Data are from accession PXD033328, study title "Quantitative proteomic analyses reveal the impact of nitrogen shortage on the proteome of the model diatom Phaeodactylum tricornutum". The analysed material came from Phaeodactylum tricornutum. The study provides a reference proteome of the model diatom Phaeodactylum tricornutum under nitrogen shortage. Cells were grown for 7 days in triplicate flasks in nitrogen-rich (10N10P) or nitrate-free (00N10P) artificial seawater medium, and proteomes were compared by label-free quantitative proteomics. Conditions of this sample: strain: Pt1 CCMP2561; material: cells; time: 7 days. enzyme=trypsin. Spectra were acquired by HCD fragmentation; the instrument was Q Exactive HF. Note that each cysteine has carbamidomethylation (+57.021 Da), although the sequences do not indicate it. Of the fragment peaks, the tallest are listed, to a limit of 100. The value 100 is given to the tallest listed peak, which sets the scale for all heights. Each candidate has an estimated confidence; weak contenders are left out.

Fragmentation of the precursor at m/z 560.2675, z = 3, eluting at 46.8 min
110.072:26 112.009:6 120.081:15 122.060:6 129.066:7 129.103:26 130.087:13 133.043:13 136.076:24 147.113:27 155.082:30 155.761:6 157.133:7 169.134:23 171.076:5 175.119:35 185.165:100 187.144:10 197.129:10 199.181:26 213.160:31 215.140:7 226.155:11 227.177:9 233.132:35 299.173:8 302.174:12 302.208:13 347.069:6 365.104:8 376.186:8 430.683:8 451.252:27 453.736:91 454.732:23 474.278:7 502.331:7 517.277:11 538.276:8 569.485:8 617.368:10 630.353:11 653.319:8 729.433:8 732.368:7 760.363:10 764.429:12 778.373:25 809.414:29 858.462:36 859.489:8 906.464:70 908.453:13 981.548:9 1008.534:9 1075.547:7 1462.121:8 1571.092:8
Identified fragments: 175.119 [y1 +R], 502.331 [y4 +IIT], 617.368 [y5 +D], 764.429 [y6 +F], 451.252 [y7++ +H], 1075.547 [y9 +SS], 538.276 [y9++], 110.072 [Imm-H], 120.081 [Imm-F], 133.043 [Imm-C(cam)]
Candidate peptides:
#1 ESAGCVSSHFDIITR | 90%
Chemical formula: C70H111N21O25S; Calculated mass: 1677.7781 Da; Matched intensity: 15%; Bonds covered: 6 of 14; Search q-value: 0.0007; From protein: Uncharacterized protein (PTTT1_LOCUS41248, A0A8J9X768); Taxon: Phaeodactylum tricornutum